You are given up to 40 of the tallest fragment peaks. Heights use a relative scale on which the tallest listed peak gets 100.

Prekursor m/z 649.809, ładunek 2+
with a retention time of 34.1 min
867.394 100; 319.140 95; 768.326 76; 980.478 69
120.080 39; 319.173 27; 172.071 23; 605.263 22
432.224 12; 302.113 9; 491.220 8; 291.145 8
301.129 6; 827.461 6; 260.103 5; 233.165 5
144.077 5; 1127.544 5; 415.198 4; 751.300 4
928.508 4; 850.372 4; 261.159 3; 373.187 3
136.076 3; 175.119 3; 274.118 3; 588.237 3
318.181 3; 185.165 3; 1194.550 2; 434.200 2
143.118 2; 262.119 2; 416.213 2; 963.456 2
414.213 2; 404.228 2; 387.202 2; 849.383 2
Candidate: NGFIVYNGDGSR, probability 0.99
PTMs: none | Intensity explained: 94% | Bonds covered: 9 of 11 | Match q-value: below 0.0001 | Precursor neutral mass: 1297.603 Da
What each peak is:
ion	m/z
imm F	120.080
imm Y	136.076
a2	144.077
b2	172.071
y1	175.119
int FI-CO	233.165
int FI	261.159
a3	291.145
b3-H2O	301.129
b3-NH3	302.113
int GFI	318.181
b3	319.140
y3	319.173
a4	404.228
b4-H2O	414.213
b4-NH3	415.198
b4	432.224
y4	434.200
y5	491.220
y6-NH3	588.237
y6	605.263
y7-NH3	751.300
y7	768.326
y8-H2O	849.383
y8-NH3	850.372
y8	867.394
y9-NH3	963.456
y9	980.478
y10	1127.544

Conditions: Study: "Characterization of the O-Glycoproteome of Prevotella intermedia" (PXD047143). In terms of species, the sample is from Prevotella intermedia ATCC 25611 = DSM 20706. Conditions of this sample: strain: ATCC 25611. Digestion enzyme: trypsin. Measured on Orbitrap Fusion Lumos.